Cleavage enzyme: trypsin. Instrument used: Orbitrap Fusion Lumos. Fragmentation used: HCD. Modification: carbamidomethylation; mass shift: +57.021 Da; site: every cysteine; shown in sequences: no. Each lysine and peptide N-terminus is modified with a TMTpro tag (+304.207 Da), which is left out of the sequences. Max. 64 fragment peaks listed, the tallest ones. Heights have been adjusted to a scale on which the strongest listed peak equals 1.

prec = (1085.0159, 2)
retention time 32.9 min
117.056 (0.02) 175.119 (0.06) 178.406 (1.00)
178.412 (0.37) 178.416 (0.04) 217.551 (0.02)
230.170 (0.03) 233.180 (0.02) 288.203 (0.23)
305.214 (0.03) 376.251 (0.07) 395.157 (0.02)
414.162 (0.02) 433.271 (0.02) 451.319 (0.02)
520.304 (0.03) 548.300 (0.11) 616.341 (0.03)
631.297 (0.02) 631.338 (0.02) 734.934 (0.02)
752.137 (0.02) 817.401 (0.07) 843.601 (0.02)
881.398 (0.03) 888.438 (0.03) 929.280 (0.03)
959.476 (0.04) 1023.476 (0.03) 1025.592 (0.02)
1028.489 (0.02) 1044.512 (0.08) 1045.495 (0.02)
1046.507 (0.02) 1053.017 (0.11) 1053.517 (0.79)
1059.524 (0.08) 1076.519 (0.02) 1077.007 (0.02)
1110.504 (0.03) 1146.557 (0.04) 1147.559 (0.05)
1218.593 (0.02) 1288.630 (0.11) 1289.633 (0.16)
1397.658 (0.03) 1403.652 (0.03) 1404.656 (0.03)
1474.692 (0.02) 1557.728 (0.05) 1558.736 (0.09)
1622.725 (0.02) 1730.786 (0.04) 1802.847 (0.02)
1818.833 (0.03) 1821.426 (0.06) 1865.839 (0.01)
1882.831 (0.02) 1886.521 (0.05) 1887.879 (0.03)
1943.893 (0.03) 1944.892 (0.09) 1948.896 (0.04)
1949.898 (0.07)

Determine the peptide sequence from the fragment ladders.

The neutral mass is 2168.017 Da for the 2+ precursor at m/z 1085.0159.

y series, C-terminal residue first, counted from water plus a proton (19.018):
y1 175.119: +156.101 = R
y2 288.203: +113.084 = L/I
y? 616.341: +328.138 = an open gap
y? 1059.524: +443.183 = an open gap
y? 1146.557: +87.033 = S
y? 1288.630: +142.073 = a mass that would fit A + A
y? 1403.652: +115.022 = D
y? 1474.692: +71.040 = A
Last y ion to MH+: 694.33 = an open gap

For the b series, read from the N-terminus and start from a proton (1.007):
b1 376.251: +375.244 = A with the terminal +304.21
b2 433.271: +57.020 = G
b3 548.300: +115.029 = D
b? 881.398: +333.098 = a gap, perhaps M(+15.99) + W
b? 1023.476: +142.078 = a mass that would fit A + A
b? 1110.504: +87.028 = S

Given the precursor mass, the b ion at 548.300 and the y ion at 1474.692 break bonds that are 147.04 apart: M(+15.99)

So far the sequence reads AGDM[Oxidation]AD{142.078}S{443.183}{328.138}LR, with masses in place of the unread parts. L stands for leucine or isoleucine, which have the same mass.

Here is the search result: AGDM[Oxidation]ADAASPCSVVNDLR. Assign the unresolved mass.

AA weighs 142.074, for the gap of 142.078.
PC[Carbamidomethyl]SV weighs 443.184, for the gap of 443.183.
VND weighs 328.138, for the gap of 328.138.
Peptide mass: 2168.016 Da (calculated).

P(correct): 99%
Peaks accounted for: {"y1 +R": 175.119, "y2 +L": 288.203, "y5 +VND": 616.341, "y9": 1059.524, "y10 +S": 1146.557, "y12 +AA": 1288.630, "y13 +D": 1403.652, "y14 +A": 1474.692, "b1 +A": 376.251, "b2 +G": 433.271, "b3 +D": 548.300, "b6 +M[Oxidation]AD": 881.398, "b8 +AA": 1023.476, "b9 +S": 1110.504, "y15-CH4SO": 1557.728, "b4-CH4SO": 631.338, "b6-CH4SO": 817.401, "b7-CH4SO": 888.438, "b8-CH4SO": 959.476, "b9-CH4SO": 1046.507, "a3": 520.304, "p-CH4SO^2+": 1053.017, "intact tag": 305.214, "y10 M+1": 1147.559, "y12 M+1": 1289.633, "y13 M+1": 1404.656}